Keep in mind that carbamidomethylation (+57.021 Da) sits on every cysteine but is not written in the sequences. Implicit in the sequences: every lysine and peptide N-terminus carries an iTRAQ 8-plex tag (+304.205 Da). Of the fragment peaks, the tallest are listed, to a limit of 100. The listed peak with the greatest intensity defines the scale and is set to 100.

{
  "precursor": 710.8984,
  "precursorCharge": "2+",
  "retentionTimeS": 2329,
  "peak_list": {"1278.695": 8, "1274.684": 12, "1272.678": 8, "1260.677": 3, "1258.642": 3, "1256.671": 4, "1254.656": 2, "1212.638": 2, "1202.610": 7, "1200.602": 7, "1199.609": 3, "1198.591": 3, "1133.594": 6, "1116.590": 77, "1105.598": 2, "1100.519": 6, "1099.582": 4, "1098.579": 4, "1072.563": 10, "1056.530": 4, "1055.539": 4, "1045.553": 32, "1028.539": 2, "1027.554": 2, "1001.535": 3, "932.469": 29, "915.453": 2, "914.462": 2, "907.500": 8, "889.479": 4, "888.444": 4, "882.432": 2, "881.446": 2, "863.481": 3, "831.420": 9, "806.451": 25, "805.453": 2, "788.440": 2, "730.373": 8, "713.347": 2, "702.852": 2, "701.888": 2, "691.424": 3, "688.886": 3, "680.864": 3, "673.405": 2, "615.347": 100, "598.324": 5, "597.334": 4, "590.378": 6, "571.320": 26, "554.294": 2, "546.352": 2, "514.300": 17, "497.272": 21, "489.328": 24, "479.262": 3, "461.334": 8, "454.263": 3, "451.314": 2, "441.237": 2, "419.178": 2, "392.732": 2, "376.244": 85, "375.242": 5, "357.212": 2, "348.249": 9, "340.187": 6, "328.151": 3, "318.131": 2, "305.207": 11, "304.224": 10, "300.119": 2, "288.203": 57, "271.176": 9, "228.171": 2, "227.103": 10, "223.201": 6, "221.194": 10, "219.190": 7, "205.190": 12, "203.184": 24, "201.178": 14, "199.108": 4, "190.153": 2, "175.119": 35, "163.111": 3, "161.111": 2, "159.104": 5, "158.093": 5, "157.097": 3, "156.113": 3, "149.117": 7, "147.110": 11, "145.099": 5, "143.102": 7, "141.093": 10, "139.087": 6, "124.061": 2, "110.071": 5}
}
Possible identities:
1. AITTDTPELR: confident, 99%
Modified residues: only the fixed ones
Formula: C54[13C]7H105N16[15N]O21
Explained intensity: 57%
Bond coverage: 8 of 9
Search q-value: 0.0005
Observed mass: 1419.782 Da
Order taken from the database: P7-E8
Peak annotations: 158.09 (y1-17), 175.12 (y1), 199.11 (int TP), 227.10 (int PE), 271.18 (y2-17), 288.20 (y2), 300.12 (int TTD-18), 318.13 (int TTD), 328.15 (int TPE), 340.19 (int PEL), 348.25 (a1), 376.24 (b1), 419.18 (int TTDT), 441.24 (int TPEL), 461.33 (a2), 489.33 (b2), 497.27 (y4-17), 514.30 (y4), 590.38 (b3), 597.33 (y5-18), 598.32 (y5-17), 615.35 (y5), 691.42 (b4), 701.89 (prec-18^2+), 713.35 (y6-17), 730.37 (y6), 788.44 (b5-18), 806.45 (b5), 831.42 (y7), 889.48 (b6-18), 907.50 (b6), 914.46 (y8-18), 915.45 (y8-17), 932.47 (y8), 1027.55 (y9-18), 1028.54 (y9-17), 1045.55 (y9), 1105.60 (a8), 1133.59 (b8)

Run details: Sampled organism(s): Sus scrofa domesticus. Sample details: run type: fraction series; strain: Duroc x Landrace x Large White crossbred; material: longissimus dorsi skeletal muscle; multiplexed diets: control (1.31% lysine), lysine deficiency (0.83% lysine), lysine rescue, pooled reference; fraction: 10. Proteolysis: trypsin. MS instrument: Orbitrap Fusion | fragmentation: HCD.